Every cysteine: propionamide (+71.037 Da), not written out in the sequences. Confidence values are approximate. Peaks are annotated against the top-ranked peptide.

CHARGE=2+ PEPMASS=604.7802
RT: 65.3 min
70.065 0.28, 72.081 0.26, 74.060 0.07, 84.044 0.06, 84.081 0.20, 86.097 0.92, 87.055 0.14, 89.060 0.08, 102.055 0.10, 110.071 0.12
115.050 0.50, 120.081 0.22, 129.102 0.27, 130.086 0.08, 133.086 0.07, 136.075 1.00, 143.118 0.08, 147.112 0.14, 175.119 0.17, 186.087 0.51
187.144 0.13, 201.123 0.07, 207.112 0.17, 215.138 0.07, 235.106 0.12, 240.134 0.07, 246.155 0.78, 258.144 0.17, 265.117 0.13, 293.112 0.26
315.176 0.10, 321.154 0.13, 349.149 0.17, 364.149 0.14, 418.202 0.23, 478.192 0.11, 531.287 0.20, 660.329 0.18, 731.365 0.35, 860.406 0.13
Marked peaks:
* 175.119 = y1 +R
* 246.155 = y2 +A
* 418.202 = y4 +GD
* 531.287 = y5 +L
* 660.329 = y6 +E
* 731.365 = y7 +A
* 860.406 = y8 +E
* 115.050 = b1 +(carb)-A
* 186.087 = b2 +A
* 349.149 = b3 +Y
* 478.192 = b4 +E
* 87.055 = a1
* 321.154 = a3
* 207.112 = int AY-CO
* 235.106 = int AY
* 265.117 = int YE-CO
* 293.112 = int YE
* 364.149 = int AYE
* 84.044 = E-H2O immonium
* 86.097 = L/I immonium
* 102.055 = E immonium
* 136.075 = Y immonium
Ranked matches: {"(carb)-AAYEAELGDAR": "85%"}
Calculated monoisotopic mass: 1207.5469 Da; Matched intensity: 72%; Bond coverage: 9 of 10; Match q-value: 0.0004; Source protein: Prelamin-A/C (LMNA, P02545); Neutral mass: 1207.546 Da; Order taken from the database: G8-D9

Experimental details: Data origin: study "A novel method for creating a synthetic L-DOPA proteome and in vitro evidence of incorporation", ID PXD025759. Sample source (organism): Homo sapiens. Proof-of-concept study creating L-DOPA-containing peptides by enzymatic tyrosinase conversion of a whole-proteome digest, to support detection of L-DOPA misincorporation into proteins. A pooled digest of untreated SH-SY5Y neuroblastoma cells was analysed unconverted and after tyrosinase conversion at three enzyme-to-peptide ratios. The sample: strain: SH-SY5Y; material: cell lysate tryptic digest (pooled, untreated cells); treatment: tyrosinase conversion; dose: tyrosinase:peptide 1:1. Proteolysis: trypsin. Which instrument? Q Exactive.